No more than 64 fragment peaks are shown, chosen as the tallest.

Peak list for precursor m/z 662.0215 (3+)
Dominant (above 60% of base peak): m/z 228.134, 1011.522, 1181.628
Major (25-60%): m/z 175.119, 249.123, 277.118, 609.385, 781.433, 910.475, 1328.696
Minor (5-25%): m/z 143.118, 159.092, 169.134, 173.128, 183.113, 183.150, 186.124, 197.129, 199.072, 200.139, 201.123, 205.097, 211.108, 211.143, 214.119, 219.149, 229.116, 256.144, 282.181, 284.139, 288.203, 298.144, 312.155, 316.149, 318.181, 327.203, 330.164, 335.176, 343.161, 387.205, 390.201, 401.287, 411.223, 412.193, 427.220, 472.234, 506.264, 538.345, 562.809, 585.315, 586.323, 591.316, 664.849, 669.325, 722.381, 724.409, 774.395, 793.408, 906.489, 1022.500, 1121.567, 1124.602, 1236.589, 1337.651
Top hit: INVESLFGLTEGDAHILR (prob. 0.99)
Theoretical neutral mass: 1983.0425 Da | Mass error: +0.1 ppm | Share of listed intensity explained: 65% | Backbone bonds with an ion: 14 of 17 | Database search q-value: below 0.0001 | Protein's organism: Frankia alni
Interpreted peaks: y1 = 175.12, y2 = 288.20, y3 = 401.29, y4 = 538.35, y5 = 609.39, y6 = 724.41, y7 = 781.43, y8 = 910.48, y9 = 1011.52, y9^2+ = 506.26, y10 = 1124.60, y10^2+ = 562.81, y11 = 1181.63, y11^2+ = 591.32, y12 = 1328.70, y12^2+ = 664.85, b2 = 228.13, b3 = 327.20, b2-NH3 = 211.11, a2 = 200.14, internal SL-CO = 173.13, internal SL-H2O = 183.11, internal NV-CO = 186.12, internal SL = 201.12, internal FG = 205.10, internal NV = 214.12, internal VE = 229.12, internal ESL-H2O = 312.16, internal VES = 316.15, internal LFG = 318.18, internal ESL = 330.16, internal NVE = 343.16

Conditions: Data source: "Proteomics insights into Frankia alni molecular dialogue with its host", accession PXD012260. This sample is of Frankia alni ACN14a origin. Conditions of this sample: strain: ACN14a. The proteins were cleaved with trypsin. Acquisition instrument: Q Exactive.